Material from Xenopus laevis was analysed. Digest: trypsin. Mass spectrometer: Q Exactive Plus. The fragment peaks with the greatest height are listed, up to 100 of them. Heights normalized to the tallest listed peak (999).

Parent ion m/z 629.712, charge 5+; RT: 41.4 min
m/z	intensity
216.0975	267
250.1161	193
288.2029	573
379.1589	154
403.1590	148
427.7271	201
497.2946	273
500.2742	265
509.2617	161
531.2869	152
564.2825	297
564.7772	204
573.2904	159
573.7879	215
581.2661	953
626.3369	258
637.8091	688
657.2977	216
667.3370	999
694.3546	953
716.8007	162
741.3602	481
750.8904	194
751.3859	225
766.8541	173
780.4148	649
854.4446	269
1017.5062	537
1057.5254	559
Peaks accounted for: y11^2+ = 694.3546, y10^2+ = 637.8091, y8 = 1017.5062, y6 = 741.3602, y9-H2O^2+ = 564.2825, y4 = 497.2946, y7 = 854.4446, int. TN = 216.0975, y5 = 626.3369, y12^2+ M+1 = 751.3859, b12-NH3^2+ = 657.2977, y9^2+ M+1 = 573.7879, y9-NH3^2+ = 564.7772, y7^2+ = 427.7271, y12^2+ = 750.8904, y8^2+ = 509.2617, y9^2+ = 573.2904, int. TNY = 379.1589
Possible sequences: {"VITNYNSAHDTNSNLLIEQYLDEHGKR": "90%"}
Formula: C135H210N40O47